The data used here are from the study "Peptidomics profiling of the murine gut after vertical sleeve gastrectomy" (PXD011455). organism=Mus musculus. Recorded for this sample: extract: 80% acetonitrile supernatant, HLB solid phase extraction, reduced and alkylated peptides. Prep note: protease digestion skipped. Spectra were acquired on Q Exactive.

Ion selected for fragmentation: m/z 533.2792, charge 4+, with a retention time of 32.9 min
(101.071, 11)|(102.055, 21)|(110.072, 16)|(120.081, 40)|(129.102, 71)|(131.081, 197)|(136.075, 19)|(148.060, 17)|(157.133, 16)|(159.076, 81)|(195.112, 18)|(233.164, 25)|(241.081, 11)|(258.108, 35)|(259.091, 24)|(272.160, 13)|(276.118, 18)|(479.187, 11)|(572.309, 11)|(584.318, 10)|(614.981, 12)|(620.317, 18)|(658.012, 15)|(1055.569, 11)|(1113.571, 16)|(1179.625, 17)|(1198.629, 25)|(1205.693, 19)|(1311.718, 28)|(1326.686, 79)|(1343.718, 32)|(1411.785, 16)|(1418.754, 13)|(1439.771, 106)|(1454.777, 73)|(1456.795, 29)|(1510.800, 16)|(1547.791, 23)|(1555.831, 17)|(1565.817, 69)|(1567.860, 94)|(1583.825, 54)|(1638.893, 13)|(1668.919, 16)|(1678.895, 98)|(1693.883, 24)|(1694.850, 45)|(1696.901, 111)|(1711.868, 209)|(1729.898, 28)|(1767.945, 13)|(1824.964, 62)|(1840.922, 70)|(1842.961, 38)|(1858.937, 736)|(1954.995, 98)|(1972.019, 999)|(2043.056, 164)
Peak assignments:
148.060,y1
276.118,y2
1711.868,y15
1858.937,y16
620.317,y16^3
1972.019,y17
658.012,y17^3
2043.056,y18
159.076,b2
272.160,b3
258.108,y2-H2O
259.091,y2-NH3
1694.850,y15-NH3
1840.922,y16-H2O
1954.995,y17-NH3
131.081,a2
101.071,Q immonium
102.055,E immonium
120.081,F immonium
First choice: SAIFGGARPREEVVQKEQE
ID confidence: probable
Runners-up: n/a
PTMs: none
Chemical formula: C91H148N28O31
Monoisotopic mass: 2129.0865 Da
Bonds covered: 6 of 18
Measured neutral mass: 2129.088 Da
Order not fixed by the main ion series: G5-E17